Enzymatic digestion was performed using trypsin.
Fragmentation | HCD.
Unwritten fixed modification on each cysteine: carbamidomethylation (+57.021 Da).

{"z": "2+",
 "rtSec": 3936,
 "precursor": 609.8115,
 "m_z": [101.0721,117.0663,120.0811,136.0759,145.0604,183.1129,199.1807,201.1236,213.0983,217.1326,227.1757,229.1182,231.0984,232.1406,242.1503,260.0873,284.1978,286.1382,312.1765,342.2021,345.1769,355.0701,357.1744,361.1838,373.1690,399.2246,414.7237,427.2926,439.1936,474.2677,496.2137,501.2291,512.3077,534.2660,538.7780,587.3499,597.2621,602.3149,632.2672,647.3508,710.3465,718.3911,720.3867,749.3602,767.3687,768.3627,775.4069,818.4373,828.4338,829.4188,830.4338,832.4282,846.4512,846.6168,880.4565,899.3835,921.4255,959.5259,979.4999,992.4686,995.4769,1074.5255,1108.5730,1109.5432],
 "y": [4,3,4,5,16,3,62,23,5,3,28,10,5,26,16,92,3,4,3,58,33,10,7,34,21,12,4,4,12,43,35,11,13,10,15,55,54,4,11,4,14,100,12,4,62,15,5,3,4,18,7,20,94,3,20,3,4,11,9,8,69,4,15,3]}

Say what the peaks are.
101.07  imm(Q)
117.07  a2
145.06  b2
199.18  internal LL-CO
201.12  internal DI-CO
227.18  internal LL
229.12  internal DI
232.14  y2
242.15  internal IQ
260.09  b3
286.14  internal GDI
345.18  a4
357.17  internal DIQ
361.18  y3
373.17  b4
414.72  y7-H2O^2
474.27  y4
501.23  b5
587.35  y5
632.27  b6
718.39  y6
828.43  y7-H2O
829.42  y7-NH3
846.45  y7
959.53  y8

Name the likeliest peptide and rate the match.
SGDIQMLLEGR (99%)

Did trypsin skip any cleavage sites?
No.